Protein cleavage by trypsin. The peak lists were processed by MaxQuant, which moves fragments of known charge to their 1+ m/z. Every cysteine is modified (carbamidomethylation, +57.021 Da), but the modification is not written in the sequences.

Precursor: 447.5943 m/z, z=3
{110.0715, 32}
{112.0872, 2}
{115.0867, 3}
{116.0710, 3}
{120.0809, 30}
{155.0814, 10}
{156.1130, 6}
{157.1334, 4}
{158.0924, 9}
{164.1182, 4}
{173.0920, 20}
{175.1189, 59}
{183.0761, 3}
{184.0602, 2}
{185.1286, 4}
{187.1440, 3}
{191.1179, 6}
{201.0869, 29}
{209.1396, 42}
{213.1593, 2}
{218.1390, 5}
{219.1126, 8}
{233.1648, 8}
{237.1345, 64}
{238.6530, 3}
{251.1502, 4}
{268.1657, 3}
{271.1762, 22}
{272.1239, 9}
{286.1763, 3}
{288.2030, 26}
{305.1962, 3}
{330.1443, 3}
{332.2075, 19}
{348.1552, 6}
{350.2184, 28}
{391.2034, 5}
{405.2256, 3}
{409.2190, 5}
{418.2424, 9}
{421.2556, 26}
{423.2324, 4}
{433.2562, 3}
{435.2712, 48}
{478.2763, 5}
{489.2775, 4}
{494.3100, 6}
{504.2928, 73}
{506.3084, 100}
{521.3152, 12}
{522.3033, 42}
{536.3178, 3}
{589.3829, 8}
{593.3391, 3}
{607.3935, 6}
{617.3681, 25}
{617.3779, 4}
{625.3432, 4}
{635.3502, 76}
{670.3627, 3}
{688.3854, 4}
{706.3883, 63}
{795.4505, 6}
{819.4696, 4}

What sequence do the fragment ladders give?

The precursor's neutral mass is 1339.761 Da, given m/z 447.5943 and charge 3+.

y series read C-terminus first; origin at water plus a proton (19.018):
y1 175.1189: +156.1011 = R
y2 288.2030: +113.0841 = L/I
y3 435.2712: +147.0682 = F
y4 506.3084: +71.0372 = A
y5 635.3502: +129.0418 = E
y6 706.3883: +71.0381 = A
y7 819.4696: +113.0813 = L/I
What is left from the last y ion to MH+: 521.30 = a gap that this step does not resolve

The b series goes from the N-terminus, and its starting value is a proton (1.007):
b2 237.1345: +236.1272 = a gap that may be H + V (this step gives no order)
b3 350.2184: +113.0839 = L/I
b4 421.2556: +71.0372 = A
b5 522.3033: +101.0477 = T

So far the sequence reads [gap 236.1272]LATLAEAFLR, with masses in place of the unread parts. Leu and Ile weigh the same, so both are written L.

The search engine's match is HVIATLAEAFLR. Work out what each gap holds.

- HV: calculated 236.127, observed 236.1272
Calculated mass 1339.761 Da; observed 1339.761 Da.

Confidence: very high, 99%
Peak assignments:
immonium H 110.0715
immonium R-NH3 112.0872
immonium F 120.0809
internal-AT-H2O 155.0814
internal-IA-CO 157.1334
y1-NH3 158.0924
internal-AT 173.0920
y1 175.1189
internal-AE-H2O 183.0761
internal-IA 185.1286
internal-AF-CO 191.1179
internal-AE 201.0869
a2 209.1396
internal-VI 213.1593
y3++ 218.1390
internal-AF 219.1126
b2 237.1345
internal-IAT-H2O 268.1657
y2-NH3 271.1762
internal-AEA 272.1239
internal-IAT 286.1763
y2 288.2030
internal-EAF-H2O 330.1443
b3-H2O 332.2075
internal-EAF 348.1552
b3 350.2184
b4 421.2556
y3 435.2712
y4-NH3 489.2775
a5 494.3100
b5-H2O 504.2928
y4 506.3084
b5 522.3033
b6-H2O 617.3779
y5 635.3502
y6 706.3883
y7 819.4696